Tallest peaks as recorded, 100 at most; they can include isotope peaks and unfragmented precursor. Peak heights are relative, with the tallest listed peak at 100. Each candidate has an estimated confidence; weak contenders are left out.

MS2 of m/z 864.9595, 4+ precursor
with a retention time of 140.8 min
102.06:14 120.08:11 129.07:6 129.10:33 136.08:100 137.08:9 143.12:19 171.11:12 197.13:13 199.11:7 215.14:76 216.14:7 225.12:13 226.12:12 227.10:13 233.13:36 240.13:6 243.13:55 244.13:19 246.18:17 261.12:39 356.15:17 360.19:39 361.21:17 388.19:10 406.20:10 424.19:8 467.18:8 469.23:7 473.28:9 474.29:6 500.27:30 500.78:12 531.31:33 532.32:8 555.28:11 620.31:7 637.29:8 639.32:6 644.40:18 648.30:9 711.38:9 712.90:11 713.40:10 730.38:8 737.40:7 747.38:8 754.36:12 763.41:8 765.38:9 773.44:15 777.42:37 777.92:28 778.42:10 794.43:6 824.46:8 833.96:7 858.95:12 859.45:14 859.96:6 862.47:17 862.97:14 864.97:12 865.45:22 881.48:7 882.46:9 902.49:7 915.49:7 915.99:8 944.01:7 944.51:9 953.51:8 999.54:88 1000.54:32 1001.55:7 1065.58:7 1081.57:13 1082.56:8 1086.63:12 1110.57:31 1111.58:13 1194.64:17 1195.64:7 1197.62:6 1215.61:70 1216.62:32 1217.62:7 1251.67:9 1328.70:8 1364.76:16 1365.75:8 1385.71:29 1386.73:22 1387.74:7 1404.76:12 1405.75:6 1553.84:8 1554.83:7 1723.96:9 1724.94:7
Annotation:
246.18 y2
361.21 y3
531.31 y5
644.40 y6
773.44 y7
902.49 y8
999.54 y9
500.27 y9^2
1215.61 y11
1328.70 y12
1385.71 y13
243.13 b2
406.20 b3
765.38 b6
1404.76 b11
915.49 b15^2
1110.57 y10-H2O
225.12 b2-H2O
388.19 b3-H2O
648.30 b5-H2O
747.38 b6-H2O
102.06 a1
215.14 a2
143.12 internal-LG-CO
171.11 internal-LG
199.11 internal-PT
227.10 internal-T(fo)P
233.13 internal-YP-CO
244.13 internal-DK
261.12 internal-YP
356.15 internal-T(fo)PE
360.19 internal-PYV
424.19 internal-YPY
469.23 internal-PEEL
473.28 internal-PYVI
555.28 internal-PTLNE
730.38 internal-PYVIQE
136.08 Imm-Y
137.08 Imm-Y+i
216.14 a2+i
500.78 y9^2+i
532.32 y5+i
915.99 b15^2+i
1000.54 y9+i
1111.58 y10-H2O+i
1216.62 y11+i
1217.62 y11+2i
1386.73 y13+i
1387.74 y13+2i
Peptide: EIYPYVIQELRPTLNELGIST(fo)PEELGLDKV
Certainty: more likely than not, 75%
Not ruled out: EIYPYVIQELRPTLNELGIS(fo)TPEELGLDKV - less likely, 10%
Positional isomers that this scan does not fully resolve.
Source protein: Cytochrome c oxidase subunit 5A, mitochondrial (Cox5a, P12787)
Protein's organism: Mus musculus
Measured neutral mass: 3455.809 Da

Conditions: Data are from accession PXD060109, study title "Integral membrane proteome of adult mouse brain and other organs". The origin of the sample is Mus musculus. Experimental condition: genotype: wild type; material: heart; extract: integral membrane fraction (carbonate-extracted); time: adult. Digestion enzyme: trypsin.